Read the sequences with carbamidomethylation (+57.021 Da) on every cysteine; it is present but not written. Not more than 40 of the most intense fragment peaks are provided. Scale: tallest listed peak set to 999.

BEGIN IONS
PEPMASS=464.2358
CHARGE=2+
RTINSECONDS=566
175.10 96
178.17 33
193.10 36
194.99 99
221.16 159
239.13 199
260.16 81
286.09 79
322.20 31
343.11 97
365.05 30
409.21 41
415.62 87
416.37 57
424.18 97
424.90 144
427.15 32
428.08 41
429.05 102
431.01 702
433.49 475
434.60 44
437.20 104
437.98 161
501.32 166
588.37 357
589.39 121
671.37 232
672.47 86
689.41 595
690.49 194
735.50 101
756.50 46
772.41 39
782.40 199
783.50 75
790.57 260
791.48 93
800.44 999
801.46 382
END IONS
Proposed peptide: HTTSPTQR
Reliability: 99%
Molecular formula: C37H62N14O14
Calculated monoisotopic mass: 926.4570 Da
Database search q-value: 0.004
From protein: Coagulation factor XI (F11, P03951)
Residues: 406-413
Organism: Homo sapiens
Observed mass: 926.457 Da
Order taken from the database: P5-Q7
What each peak is: 175.10 = y1, 221.16 = b2-H2O, 239.13 = b2, 322.20 = b3-H2O, 409.21 = b4-H2O, 427.15 = b4, 501.32 = y4, 588.37 = y5, 589.39 = y5 M+1, 671.37 = y6-H2O, 672.47 = y6-H2O M+1, 689.41 = y6, 690.49 = y6 M+1, 772.41 = y7-H2O, 790.57 = y7, 791.48 = y7 M+1

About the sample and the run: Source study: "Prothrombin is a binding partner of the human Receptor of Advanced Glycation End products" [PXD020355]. The sample under study is from Homo sapiens. Sample conditions: material: plasma; extract: pull-down eluate, SDS-PAGE gel band, trypsin and chymotrypsin in-gel digest; fraction: gel spot 36. Digested with trypsin. The peptide ions were fragmented by CID; the mass spectrometer was LTQ Orbitrap. Low-resolution MS/MS; allow 0.5 m/z on fragment masses.